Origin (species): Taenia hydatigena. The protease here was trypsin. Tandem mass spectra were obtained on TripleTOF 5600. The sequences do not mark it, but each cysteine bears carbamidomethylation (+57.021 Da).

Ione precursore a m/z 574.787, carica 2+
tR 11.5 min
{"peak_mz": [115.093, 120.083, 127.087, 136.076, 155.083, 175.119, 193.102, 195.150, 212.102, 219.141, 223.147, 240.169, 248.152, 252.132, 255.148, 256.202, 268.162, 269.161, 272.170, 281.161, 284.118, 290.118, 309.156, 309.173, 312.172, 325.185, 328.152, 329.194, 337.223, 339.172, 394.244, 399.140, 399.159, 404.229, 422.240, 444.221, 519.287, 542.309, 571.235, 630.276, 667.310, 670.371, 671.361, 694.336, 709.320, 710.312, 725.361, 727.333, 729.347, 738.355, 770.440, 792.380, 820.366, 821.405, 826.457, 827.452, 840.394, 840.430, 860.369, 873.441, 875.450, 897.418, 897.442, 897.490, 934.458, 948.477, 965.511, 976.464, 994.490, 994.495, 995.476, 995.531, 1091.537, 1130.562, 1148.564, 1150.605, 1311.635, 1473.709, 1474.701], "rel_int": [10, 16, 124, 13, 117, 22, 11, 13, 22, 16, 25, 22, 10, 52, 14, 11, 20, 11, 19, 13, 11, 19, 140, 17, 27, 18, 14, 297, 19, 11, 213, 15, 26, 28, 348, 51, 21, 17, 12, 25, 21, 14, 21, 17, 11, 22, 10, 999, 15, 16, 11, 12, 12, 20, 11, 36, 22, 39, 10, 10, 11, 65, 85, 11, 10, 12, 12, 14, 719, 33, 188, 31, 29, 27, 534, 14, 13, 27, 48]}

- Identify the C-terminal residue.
  Arginine, written R.

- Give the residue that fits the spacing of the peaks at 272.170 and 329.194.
  Gap 57.024: glycine (G), residue mass 57.021.

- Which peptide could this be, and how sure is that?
  GPPGIPGEDGPR
Assignment confidence: 0.99
Competing matches: none close

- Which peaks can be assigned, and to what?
  175.119 -> y1, 272.170 -> y2, 329.194 -> y3, 444.221 -> y4, 630.276 -> y6, 727.333 -> y7, 840.430 -> y8, 897.442 -> y9, 994.495 -> y10, 1091.537 -> y11, 155.083 -> b2, 252.132 -> b3, 309.156 -> b4, 422.240 -> b5, 519.287 -> b6, 255.148 -> y2-NH3, 312.172 -> y3-NH3, 709.320 -> y7-H2O, 710.312 -> y7-NH3, 404.229 -> b5-H2O, 127.087 -> a2, 281.161 -> a4, 394.244 -> a5, 1148.564 -> precursor, 325.185 -> GIPG internal

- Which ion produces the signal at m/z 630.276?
  Identity of m/z 630.276: y6 - the last 6 residues (GEDGPR), charge 1+.

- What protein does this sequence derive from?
  Collagen alpha-2 I chain (TcWFU_004885, A0ABR4QQS3, Taenia crassiceps), residues 655 to 666.

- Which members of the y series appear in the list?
  y1, y2, y3, y4, y6, y7, y8, y9, y10 and y11.

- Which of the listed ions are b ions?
  b2, b3, b4, b5 and b6.